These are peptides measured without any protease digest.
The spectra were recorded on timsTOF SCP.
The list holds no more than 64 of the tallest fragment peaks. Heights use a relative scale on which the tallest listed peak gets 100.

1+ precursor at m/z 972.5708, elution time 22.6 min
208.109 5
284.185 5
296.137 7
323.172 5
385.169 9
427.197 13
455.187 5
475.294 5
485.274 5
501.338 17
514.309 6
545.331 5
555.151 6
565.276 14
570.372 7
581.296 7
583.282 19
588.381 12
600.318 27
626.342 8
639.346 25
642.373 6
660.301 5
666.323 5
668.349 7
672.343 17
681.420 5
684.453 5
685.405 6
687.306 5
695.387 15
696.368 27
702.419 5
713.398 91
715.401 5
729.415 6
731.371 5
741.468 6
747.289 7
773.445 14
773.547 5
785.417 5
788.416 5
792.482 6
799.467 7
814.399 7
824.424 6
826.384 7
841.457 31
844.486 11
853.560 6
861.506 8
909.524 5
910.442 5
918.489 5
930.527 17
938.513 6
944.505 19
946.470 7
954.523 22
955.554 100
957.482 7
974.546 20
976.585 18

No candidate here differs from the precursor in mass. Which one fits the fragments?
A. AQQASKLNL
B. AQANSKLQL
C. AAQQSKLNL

Candidate B, AQANSKLQL. Ion types: b and y; matched: 2 for A, 8 for B and 2 for C.

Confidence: 0.90
Fragment assignments: 385.169 = b4 | 455.187 = b5-NH3 | 501.338 = y4 | 570.372 = y5-H2O | 583.282 = b6-NH3 | 588.381 = y5 | 600.318 = b6 | 685.405 = y6-NH3 | 695.387 = b7-H2O | 696.368 = b7-NH3 | 702.419 = y6 | 713.398 = b7 | 773.445 = y7 | 824.424 = b8-NH3 | 841.457 = b8 | 954.523 = parent-H2O | 955.554 = parent-NH3